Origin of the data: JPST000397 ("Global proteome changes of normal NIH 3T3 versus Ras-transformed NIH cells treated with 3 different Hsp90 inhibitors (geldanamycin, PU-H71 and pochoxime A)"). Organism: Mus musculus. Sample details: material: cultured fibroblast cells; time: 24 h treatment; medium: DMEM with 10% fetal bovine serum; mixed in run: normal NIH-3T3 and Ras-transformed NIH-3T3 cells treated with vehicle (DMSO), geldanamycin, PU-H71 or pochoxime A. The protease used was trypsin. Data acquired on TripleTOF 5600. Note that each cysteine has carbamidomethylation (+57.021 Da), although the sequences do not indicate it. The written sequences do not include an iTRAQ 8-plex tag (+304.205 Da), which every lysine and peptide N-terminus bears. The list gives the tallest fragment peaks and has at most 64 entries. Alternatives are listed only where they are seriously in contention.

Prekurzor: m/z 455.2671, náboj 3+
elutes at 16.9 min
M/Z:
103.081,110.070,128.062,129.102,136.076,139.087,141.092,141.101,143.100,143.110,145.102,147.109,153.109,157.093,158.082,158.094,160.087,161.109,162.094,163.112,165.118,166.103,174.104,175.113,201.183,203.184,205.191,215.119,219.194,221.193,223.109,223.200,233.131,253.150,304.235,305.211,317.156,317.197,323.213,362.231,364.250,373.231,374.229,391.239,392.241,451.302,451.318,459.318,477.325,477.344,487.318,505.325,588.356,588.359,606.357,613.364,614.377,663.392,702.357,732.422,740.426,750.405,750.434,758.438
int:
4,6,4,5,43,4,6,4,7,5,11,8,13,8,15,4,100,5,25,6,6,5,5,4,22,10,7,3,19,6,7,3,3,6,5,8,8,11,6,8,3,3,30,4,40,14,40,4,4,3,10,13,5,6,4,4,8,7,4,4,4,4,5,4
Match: SITGSYK
Posterior probability: 99%
Mods: only the fixed ones | Calculated mass: 1362.7968 Da | Matched intensity: 30% | Cleavages seen: 6 of 6 | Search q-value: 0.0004 | Source protein: Lysine--tRNA ligase (Kars1, Q99MN1) | Protein positions: 362-368 | Species: Mus musculus
Fragment annotation: 136.076 imm(Y), 305.211 intact tag, 364.250 a1, 392.241 b1, 451.318 y1, 477.325 a2, 487.318 b2-H2O, 505.325 b2, 588.359 b3-H2O, 614.377 y2, 663.392 b4, 732.422 b5-H2O, 740.426 y4-H2O, 750.434 b5, 758.438 y4